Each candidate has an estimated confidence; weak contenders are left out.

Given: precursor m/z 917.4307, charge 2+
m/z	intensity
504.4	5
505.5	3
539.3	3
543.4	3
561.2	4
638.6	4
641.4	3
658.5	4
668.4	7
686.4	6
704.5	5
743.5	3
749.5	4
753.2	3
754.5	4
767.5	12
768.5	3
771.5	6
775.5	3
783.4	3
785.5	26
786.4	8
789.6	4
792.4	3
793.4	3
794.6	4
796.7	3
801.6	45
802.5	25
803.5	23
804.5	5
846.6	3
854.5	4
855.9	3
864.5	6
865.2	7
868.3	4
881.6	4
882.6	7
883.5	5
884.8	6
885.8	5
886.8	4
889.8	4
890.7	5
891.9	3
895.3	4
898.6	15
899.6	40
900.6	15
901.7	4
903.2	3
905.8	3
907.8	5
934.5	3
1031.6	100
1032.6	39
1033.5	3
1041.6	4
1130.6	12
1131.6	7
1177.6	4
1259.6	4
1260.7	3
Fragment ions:
- 934.5: y8
- 1031.6: y9 +P
- 1130.6: y10 +V
- 704.5: b7
- 785.5: b8-H2O
- 882.6: b9-H2O
- 786.4: b8-H2O 13C
- 883.5: b9-H2O 13C
- 1032.6: y9 13C
Ranked matches:
  ELSSGTEVPGC(+71.04)QEGLTR, 0.40
  another sequence or form, 0.60
Measured neutral mass: 1832.847 Da

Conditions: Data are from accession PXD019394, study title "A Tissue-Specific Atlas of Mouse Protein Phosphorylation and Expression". The biological source of the sample is Mus musculus. Sample conditions: run type: fraction series; material: brain; extract: whole proteome, in-gel tryptic digest; fraction: 4. Protease for the digest: trypsin. Fragment spectra were generated by CID and measured on LTQ Orbitrap. Fragment masses are of low resolution, good to about 0.5 m/z.